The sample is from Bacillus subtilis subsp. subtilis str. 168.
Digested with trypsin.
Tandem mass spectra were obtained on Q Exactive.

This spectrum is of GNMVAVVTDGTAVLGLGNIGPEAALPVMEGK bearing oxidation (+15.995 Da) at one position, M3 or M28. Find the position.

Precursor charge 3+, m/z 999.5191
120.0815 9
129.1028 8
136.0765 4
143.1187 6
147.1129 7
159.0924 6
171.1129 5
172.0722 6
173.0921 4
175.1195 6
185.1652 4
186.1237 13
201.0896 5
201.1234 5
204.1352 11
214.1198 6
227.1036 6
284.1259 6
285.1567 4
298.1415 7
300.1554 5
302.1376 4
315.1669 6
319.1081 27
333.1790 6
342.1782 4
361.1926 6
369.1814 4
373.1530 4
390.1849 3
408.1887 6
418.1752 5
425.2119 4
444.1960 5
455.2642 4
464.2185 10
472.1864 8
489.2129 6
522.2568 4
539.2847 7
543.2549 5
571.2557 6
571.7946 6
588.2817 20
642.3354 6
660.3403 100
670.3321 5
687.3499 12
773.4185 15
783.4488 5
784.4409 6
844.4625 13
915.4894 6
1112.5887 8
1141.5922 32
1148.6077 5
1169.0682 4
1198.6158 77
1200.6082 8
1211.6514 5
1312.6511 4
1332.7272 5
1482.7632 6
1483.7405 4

M3 fits y6 at 660.3403, y11 at 1141.5922 and y12 at 1198.6158; the alternative, M28, fails to. M3 is the site: GNM(ox)VAVVTDGTAVLGLGNIGPEAALPVMEGK.

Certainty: confident
Annotation:
y1-H2O: 129.10
int VA-CO: 143.12
y1: 147.11
int VA: 171.11
b2: 172.07
int TA: 173.09
y2-H2O: 186.12
int VT: 201.12
y2: 204.14
int PE: 227.10
int GPE: 284.13
int LGN: 285.16
int PEA: 298.14
y3-H2O: 315.17
b3: 319.11
y3: 333.18
int GLGN: 342.18
b4: 418.18
b5-CH4SO: 425.21
y4: 464.22
b5-NH3: 472.19
b5: 489.21
b6-NH3: 571.26
b6: 588.28
y6-H2O: 642.34
y6: 660.34
b7: 687.35
y7: 773.42
y8: 844.46
y9: 915.49
y11: 1141.59
y12: 1198.62
y15: 1482.76